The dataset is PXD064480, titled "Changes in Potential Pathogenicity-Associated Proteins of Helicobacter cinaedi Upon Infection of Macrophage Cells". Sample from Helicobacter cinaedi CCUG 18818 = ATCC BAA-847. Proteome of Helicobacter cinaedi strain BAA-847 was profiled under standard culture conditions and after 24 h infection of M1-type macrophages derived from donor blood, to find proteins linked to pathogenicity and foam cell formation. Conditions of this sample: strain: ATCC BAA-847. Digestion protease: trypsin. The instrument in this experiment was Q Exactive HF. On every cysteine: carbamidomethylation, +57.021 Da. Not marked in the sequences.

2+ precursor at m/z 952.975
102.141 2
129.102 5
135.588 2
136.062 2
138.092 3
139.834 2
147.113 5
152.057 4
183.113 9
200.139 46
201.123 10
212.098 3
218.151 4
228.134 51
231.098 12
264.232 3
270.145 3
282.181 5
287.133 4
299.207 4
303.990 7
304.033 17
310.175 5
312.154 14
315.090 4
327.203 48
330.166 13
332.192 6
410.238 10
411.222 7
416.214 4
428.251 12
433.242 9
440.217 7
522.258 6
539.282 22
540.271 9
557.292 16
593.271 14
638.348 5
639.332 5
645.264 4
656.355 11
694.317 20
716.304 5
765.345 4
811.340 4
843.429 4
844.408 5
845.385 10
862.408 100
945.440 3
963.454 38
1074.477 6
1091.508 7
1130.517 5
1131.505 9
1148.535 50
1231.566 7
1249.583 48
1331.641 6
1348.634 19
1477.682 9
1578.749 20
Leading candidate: NLVTEVTGQTPATCTNAK (very strong, 99%)
Mods: only the fixed ones
Theoretical neutral mass: 1903.9309 Da
Bond coverage: 15 of 17
Measured neutral mass: 1903.935 Da
Peak identities:
862.408,y8
228.134,b2
1148.535,y11
327.203,b3
1249.583,y12
200.139,a2
963.454,y9
539.282,b5-18
694.317,y6
1578.749,y15
557.292,b5
312.154,int. VTE-18
593.271,y5
330.166,int. VTE
428.251,b4
231.098,int. TE
656.355,b6
845.385,y8-17
201.123,y2-17
410.238,b4-18
433.242,y4
1131.505,y11-17
540.271,b5-17
1477.682,y14
1091.508,y10
411.222,b4-17
1231.566,y12-18
332.192,y3
1074.477,y10-17
310.175,b3-17
1130.517,y11-18
147.113,y1
129.102,y1-18
639.332,b6-17
638.348,b6-18
645.264,int. PATCTN
299.207,a3
416.214,y4-17
287.133,int. TGQ
218.151,y2
945.440,y9-18
270.145,int. TPA